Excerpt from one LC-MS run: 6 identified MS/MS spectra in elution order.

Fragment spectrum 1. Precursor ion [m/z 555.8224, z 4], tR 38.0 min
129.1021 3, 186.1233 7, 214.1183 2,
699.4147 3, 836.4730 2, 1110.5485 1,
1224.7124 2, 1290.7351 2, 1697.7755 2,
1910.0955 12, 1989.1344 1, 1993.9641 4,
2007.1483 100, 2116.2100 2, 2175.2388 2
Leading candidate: NVPPAKEFLLFKHPKRTPT
Estimated probability: 0.90
PTMs: none | Molecular formula: C105H166N28O25 | Calculated mass: 2219.2579 Da | Matched intensity: 89% | Source protein: BCL2/adenovirus E1B 19 kDa protein-interacting protein 3 (BNIP3, Q32KN2) | Position in protein: 126-144
Peaks accounted for:
a2 186.1233
b2 214.1183
y6 699.4147
y7 836.4730
y10 1224.7124
y16 1910.0955
y17-H2O 1989.1344
y17 2007.1483

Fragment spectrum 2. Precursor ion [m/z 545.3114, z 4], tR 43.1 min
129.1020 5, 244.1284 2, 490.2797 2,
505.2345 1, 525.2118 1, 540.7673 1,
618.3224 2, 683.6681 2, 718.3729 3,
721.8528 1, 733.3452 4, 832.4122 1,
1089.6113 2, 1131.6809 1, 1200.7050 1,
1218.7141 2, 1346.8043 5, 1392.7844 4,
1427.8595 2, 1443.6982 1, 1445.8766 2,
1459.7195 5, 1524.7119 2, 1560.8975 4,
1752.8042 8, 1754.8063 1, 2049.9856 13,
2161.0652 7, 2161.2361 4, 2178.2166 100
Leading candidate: SRRKLMVIFSKVDLNTDR
Estimated probability: 0.90
PTMs: none | Molecular formula: C94H164N30O27S | Calculated mass: 2177.2103 Da | Matched intensity: 67% | Source protein: 45 kDa calcium-binding protein (SDF4, Q3ZBZ1) | Position in protein: 92-109
Peaks accounted for:
y4 505.2345
y5 618.3224
y6 733.3452
y7 832.4122
parent^2 1089.6113
b9 1131.6809
b10-H2O 1200.7050
b10 1218.7141
b11 1346.8043
b12-H2O 1427.8595
b12 1445.8766
b13 1560.8975
parent 2178.2166

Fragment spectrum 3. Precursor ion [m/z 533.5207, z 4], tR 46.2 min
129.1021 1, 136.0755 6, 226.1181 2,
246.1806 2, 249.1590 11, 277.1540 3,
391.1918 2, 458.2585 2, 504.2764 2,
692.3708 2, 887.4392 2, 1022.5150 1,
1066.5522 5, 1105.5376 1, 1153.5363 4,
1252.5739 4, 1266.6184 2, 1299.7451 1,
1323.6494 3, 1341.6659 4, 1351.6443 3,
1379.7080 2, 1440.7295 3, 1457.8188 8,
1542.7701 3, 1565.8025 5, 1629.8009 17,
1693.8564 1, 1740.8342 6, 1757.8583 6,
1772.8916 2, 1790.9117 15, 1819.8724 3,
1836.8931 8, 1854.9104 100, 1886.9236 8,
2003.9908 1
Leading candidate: YLPQSYLIHEHM[Oxidation]VITDR
Estimated probability: 0.99
PTMs: oxidation on M12 | Molecular formula: C96H147N25O28S | Calculated mass: 2130.0568 Da | Matched intensity: 79% | Source protein: Integral membrane protein 2B (ITM2B, Q3T0P7) | Position in protein: 192-208
Peaks accounted for:
imm. Y 136.0755
PQ internal 226.1181
a2 249.1590
b2 277.1540
y3 391.1918
y4 504.2764
y7 887.4392
y9 1153.5363
y10 1266.6184
y11 1379.7080
y12 1542.7701
y13-CH4SO 1565.8025
y13 1629.8009
y14-CH4SO 1693.8564
y14-NH3 1740.8342
y14 1757.8583
y15-CH4SO 1790.9117
y15-H2O 1836.8931
y15 1854.9104
Looks chimeric with: DLRPQFHQFTAVPHPDVK (4+), giving y2 246.1806, y4 458.2585, y6 692.3708, b8 1022.5150, b11 1341.6659, b12 1440.7295, b16 1886.9236

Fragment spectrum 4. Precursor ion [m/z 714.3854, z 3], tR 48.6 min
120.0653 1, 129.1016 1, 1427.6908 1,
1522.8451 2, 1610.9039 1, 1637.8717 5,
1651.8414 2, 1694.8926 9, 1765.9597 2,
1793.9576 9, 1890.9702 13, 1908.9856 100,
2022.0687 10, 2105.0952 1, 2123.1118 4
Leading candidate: EKPREHSIRILYDGVDIT
Estimated probability: 0.90
PTMs: none | Molecular formula: C94H153N27O30 | Calculated mass: 2140.1277 Da | Matched intensity: 93% | Source protein: 2-phosphoxylose phosphatase 1 (PXYLP1, A0A3Q1LL03) | Position in protein: 412-429
Peaks accounted for:
y1 120.0653
b12 1522.8451
b13 1637.8717
b14 1694.8926
a15 1765.9597
b15 1793.9576
b16-H2O 1890.9702
b16 1908.9856
b17 2022.0687

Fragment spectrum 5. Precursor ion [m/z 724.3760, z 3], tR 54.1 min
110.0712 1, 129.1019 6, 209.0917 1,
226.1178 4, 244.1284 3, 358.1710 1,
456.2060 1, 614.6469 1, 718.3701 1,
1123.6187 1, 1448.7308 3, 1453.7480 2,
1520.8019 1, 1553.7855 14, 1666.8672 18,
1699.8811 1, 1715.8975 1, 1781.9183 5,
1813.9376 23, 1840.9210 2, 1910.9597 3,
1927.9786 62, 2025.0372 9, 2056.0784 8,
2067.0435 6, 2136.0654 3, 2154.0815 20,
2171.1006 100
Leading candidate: DKNFITAEELRRELPPDQ
Estimated probability: 0.90
PTMs: none | Molecular formula: C94H151N27O32 | Calculated mass: 2170.1018 Da | Matched intensity: 83% | Source protein: Alpha-actinin-4 (ACTN4, A5D7D1) | Position in protein: 858-875
Peaks accounted for:
b2-H2O 226.1178
b2 244.1284
b3 358.1710
y4 456.2060
parent-H2O^3 718.3701
y9 1123.6187
y13 1553.7855
y14 1666.8672
b14 1715.8975
y15 1813.9376
y16-NH3 1910.9597
y16 1927.9786
b17 2025.0372
y17 2056.0784
parent 2171.1006

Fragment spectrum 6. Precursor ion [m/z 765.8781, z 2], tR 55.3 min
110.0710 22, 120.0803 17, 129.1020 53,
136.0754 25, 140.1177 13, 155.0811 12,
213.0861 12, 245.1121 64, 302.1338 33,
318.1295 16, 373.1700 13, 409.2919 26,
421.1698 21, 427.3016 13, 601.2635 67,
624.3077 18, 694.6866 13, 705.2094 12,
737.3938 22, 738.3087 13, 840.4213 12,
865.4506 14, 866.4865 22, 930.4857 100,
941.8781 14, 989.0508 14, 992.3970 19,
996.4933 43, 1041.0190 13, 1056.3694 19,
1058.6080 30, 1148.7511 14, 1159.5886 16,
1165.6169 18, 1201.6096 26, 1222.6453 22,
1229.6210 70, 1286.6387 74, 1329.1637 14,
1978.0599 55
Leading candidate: TPMLM[Oxidation]RALPMAGPE
Estimated probability: 0.85
PTMs: oxidation on M5 | Molecular formula: C65H111N17O19S3 | Calculated mass: 1529.7404 Da | Matched intensity: 48%
Peaks accounted for:
GP internal 155.0811
y2 245.1121
y3 302.1338
y4 373.1700
y6 601.2635
b8-CH4SO 866.4865
b8 930.4857
b11-CH4SO 1165.6169
y11 1201.6096
b12-CH4SO 1222.6453
b11 1229.6210
b12 1286.6387

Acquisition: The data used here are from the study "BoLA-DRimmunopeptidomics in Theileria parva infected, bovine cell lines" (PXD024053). Taxon: Bos taurus. Immunopeptidomics of Theileria parva-infected bovine lymphocyte cell lines with defined BoLA genotypes, to identify parasite peptides presented by BoLA-I and BoLA-DR as candidate T-cell antigens. These runs hold BoLA-DR (ILA-21) eluted peptides from individual cell lines, split into pooled odd and even HPLC fractions. Which protease was used? None; the peptides were measured undigested.